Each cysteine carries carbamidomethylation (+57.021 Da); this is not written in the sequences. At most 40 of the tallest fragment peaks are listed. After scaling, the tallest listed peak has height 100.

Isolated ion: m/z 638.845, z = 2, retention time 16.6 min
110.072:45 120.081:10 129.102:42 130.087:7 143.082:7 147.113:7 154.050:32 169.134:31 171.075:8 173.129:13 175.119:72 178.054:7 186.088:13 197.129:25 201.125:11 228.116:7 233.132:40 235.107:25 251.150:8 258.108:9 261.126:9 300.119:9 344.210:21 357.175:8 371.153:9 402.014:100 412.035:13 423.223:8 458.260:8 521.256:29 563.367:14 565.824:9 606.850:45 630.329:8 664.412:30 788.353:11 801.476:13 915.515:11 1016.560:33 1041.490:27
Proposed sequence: M[Oxidation]LTNHTFIKR, very strong, 99%
Modifications: oxidation on M1 | Formula: C56H93N17O15S | Share of listed intensity explained: 38% | Bonds covered: 6 of 9 | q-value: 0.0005 | Organism: Homo sapiens | Precursor neutral mass: 1275.675 Da | Residues the ladder does not order: M1-L2, F7-K9
Assignments:
110.072 45 Imm-H
120.081 10 Imm-F
129.102 42 unknown
130.087 7 unknown
143.082 7 unknown
147.113 7 unknown
154.050 32 unknown
169.134 31 unknown
171.075 8 unknown
173.129 13 unknown
175.119 72 y1+
178.054 7 unknown
186.088 13 unknown
197.129 25 b2-CH4SO+
201.125 11 unknown
228.116 7 unknown
233.132 40 a2+
235.107 25 unknown
251.150 8 unknown
258.108 9 unknown
261.126 9 b2+
300.119 9 unknown
344.210 21 unknown
357.175 8 unknown
371.153 9 unknown
402.014 100 unknown
412.035 13 unknown
423.223 8 unknown
458.260 8 y7++
521.256 29 unknown
563.367 14 y4+
565.824 9 unknown
606.850 45 unknown
630.329 8 precursor-NH3++
664.412 30 y5+
788.353 11 unknown
801.476 13 y6+
915.515 11 y7+
1016.560 33 y8+
1041.490 27 unknown

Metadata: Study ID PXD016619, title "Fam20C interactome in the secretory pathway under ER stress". Taxon: Homo sapiens. The sample: strain: HepG2; material: cells; genotype: FLAG-tagged Fam20C overexpression; extract: anti-FLAG immunoprecipitation, in-gel digest. The digest was prepared with trypsin. Which instrument and fragmentation? Q Exactive and HCD.